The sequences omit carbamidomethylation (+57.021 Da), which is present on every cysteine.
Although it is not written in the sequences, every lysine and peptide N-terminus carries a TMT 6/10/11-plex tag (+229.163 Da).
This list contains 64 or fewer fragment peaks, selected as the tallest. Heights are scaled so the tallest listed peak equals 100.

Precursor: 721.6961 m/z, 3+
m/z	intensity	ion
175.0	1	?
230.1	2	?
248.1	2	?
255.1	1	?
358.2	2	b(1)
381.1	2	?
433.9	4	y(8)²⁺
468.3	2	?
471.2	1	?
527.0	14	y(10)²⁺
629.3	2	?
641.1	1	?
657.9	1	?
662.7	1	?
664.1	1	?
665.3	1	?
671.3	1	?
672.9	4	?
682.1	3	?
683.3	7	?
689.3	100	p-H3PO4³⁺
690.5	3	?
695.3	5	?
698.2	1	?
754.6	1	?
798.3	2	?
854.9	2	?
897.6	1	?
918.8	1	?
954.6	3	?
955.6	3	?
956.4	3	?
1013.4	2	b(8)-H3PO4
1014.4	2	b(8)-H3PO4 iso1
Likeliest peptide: QLSALS[Phospho]SDGEGQGRPVPR
Certainty: 0.40
Next best: QLSALSS[Phospho]DGEGQGRPVPR (0.30); QLS[Phospho]ALSSDGEGQGRPVPR (0.30)
The peaks do not settle the modification site.
Protein match: ATP-binding cassette sub-family C member 3 (ABCC3, O15438)
Position in protein: 906-923
Observed mass: 2162.066 Da

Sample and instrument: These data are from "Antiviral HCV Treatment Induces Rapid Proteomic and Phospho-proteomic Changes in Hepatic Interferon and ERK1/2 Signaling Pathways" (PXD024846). The biological source of the sample is Homo sapiens. Conditions of this sample: material: liver biopsy; clinical group: chronic hepatitis C virus infection; treatment: before and after direct-acting antiviral therapy mixed in TMT plex. The instrument in this experiment was Orbitrap Fusion. Low-resolution MS/MS; allow 0.5 m/z on fragment masses.